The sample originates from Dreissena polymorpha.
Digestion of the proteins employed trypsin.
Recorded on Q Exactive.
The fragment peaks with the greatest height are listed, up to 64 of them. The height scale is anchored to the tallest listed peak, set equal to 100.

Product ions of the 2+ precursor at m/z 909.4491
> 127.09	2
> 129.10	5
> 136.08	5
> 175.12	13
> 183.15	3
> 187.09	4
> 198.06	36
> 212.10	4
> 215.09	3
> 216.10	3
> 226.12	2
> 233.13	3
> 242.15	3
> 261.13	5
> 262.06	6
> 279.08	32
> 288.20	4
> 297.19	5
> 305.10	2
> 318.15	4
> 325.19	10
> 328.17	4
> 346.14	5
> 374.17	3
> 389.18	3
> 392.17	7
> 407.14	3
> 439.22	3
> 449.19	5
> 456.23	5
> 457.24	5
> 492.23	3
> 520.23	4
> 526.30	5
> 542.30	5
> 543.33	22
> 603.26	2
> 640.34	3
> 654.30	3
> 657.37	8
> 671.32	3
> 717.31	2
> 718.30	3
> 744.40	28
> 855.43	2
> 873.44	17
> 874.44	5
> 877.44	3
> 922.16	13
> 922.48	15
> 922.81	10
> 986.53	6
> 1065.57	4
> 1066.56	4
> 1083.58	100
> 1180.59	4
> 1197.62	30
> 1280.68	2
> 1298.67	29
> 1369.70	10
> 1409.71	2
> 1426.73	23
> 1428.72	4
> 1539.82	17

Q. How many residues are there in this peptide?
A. Its length is 17 residues.

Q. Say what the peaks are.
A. 175.12 y1 +R; 288.20 y2 +I; 543.33 y5 +PGT; 657.37 y6 +N; 744.40 y7 +S; 873.44 y8 +E; 986.53 y9 +L; 1083.58 y10 +P; 542.30 y10++; 1197.62 y11 +N; 1298.67 y12 +T; 1369.70 y13 +A; 1426.73 y14 +G; 1539.82 y15 +L; 279.08 b2 +MM[Oxidation]; 392.17 b3 +L; 449.19 b4 +G; 520.23 b5 +A; 526.30 y5-NH3; 640.34 y6-NH3; 855.43 y8-H2O; 1065.57 y10-H2O; 1066.56 y10-NH3; 1180.59 y11-NH3; 1409.71 y14-NH3; 215.09 b2-CH4SO; 328.17 b3-CH4SO; 456.23 b5-CH4SO; 603.26 b6-H2O; 671.32 b7-CH4SO; 717.31 b7-H2O; 492.23 a5; 877.44 p-CH4SO++; 212.10 int NP; 216.10 int TN; 233.13 int M[Oxidation]L-CO; 242.15 int LGA; 261.13 int M[Oxidation]L; 318.15 int M[Oxidation]LG; 325.19 int NPL; 389.18 int M[Oxidation]LGA

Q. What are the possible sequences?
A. MM[Oxidation]LGATNPLESNPGTIR
Posterior probability: 0.85
Competing matches: M[Oxidation]MLGATNPLESNPGTIR [0.10]

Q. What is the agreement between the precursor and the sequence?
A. The calculated m/z equals 909.4479; accordingly, the error equals +1.4 ppm.

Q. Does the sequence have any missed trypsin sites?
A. No.